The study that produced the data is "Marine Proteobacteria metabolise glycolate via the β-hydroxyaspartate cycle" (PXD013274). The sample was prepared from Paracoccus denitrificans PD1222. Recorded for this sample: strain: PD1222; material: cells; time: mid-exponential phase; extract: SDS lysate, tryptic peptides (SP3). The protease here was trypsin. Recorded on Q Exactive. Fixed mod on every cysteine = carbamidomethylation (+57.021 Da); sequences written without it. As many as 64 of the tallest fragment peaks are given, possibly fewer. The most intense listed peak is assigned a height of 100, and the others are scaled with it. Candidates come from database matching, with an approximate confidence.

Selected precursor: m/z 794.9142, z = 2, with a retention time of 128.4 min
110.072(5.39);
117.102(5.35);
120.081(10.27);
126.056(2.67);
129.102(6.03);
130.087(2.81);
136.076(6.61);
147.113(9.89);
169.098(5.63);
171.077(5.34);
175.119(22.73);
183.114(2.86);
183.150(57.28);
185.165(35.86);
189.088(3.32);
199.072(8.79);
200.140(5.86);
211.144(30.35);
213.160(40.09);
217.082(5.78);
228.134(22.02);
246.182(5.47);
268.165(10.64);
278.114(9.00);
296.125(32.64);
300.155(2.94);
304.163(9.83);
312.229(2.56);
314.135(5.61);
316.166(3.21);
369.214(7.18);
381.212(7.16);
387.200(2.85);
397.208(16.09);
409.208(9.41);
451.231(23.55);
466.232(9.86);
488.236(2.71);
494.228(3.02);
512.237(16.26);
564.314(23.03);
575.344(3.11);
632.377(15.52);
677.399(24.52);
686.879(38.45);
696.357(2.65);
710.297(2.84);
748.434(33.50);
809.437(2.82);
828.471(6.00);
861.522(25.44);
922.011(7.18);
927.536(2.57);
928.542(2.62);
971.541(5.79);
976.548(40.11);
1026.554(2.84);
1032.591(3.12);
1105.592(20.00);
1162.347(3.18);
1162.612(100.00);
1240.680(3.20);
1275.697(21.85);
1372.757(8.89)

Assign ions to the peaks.
120.081,immonium F
175.119,y1
183.150,internal PL-CO
189.088,a2
199.072,b2-H2O
211.144,internal PL
217.082,b2
268.165,internal PLG
296.125,b3-H2O
300.155,internal LGE
304.163,y2
314.135,b3
397.208,internal PLGE
409.208,b4-H2O
451.231,y3
466.232,b5-H2O
512.237,internal PLGED
564.314,y4
677.399,y5
686.879,y12++
710.297,b7-H2O
748.434,y6
861.522,y7
976.548,y8
1105.592,y9
1162.612,y10
1275.697,y11
1372.757,y12

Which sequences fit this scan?
ESPLGEDLALLFER
Estimated probability: 0.99
Apparently also in the isolation window: VLVQVTATDVIHAWTIPAFAVK, charge 3, m/z 793.79; its peaks: y1 147.113, b2 213.160, y2 246.182, b3 312.229, y6 632.377, y9 1032.591, y11 1240.680